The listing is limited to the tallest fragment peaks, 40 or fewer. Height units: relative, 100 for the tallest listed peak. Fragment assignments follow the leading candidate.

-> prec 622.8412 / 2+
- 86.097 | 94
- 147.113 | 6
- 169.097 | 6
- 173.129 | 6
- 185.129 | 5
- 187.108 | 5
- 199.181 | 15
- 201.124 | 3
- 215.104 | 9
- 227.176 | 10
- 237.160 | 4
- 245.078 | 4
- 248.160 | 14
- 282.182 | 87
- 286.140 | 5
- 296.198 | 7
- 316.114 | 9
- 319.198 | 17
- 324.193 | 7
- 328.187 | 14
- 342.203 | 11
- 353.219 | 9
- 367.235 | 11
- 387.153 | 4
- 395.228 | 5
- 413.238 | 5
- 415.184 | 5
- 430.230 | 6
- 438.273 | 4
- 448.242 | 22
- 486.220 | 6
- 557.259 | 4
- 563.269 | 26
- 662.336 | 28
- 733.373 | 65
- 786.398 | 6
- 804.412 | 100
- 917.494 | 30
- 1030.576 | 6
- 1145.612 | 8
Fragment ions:
- y1 +K, 147.113
- y2 +T, 248.160
- y3 +A, 319.198
- y4 +E, 448.242
- y5 +D, 563.269
- y6 +V, 662.336
- y7 +A, 733.373
- y8 +A, 804.412
- y9 +L, 917.494
- y10 +L, 1030.576
- y11 +S[+27.9949], 1145.612
- b2 +VS[+27.9949], 215.104
- b3 +L, 328.187
- y4-H2O, 430.230
- y8-H2O, 786.398
- a2, 187.108
- int LA, 185.129
- int LL-CO, 199.181
- int LL, 227.176
- int DE, 245.078
- int AVD, 286.140
- int DEA, 316.114
- int S[+27.9949]LL-H2O, 324.193
- int S[+27.9949]LL, 342.203
- int S[+27.9949]LLA, 413.238
- int AVDE, 415.184
- immonium L/I, 86.097
Best candidate: VS[+27.9949]LLAAVDEATK, 0.70 or [+27.9949]-VSLLAAVDEATK, 0.15
Protein: Apolipoprotein A-I (APOA1, A0A452S0P0) | Protein positions: 250-261 | Observed mass: 1243.668 Da

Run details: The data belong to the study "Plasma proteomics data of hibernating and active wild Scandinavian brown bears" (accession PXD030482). Organism(s): Ursus arctos arctos. The sample: material: blood plasma (EDTA); extract: 50K MWCO filter permeate. The enzyme used for digestion was trypsin. Note that the data were acquired on Q Exactive HF with HCD fragmentation.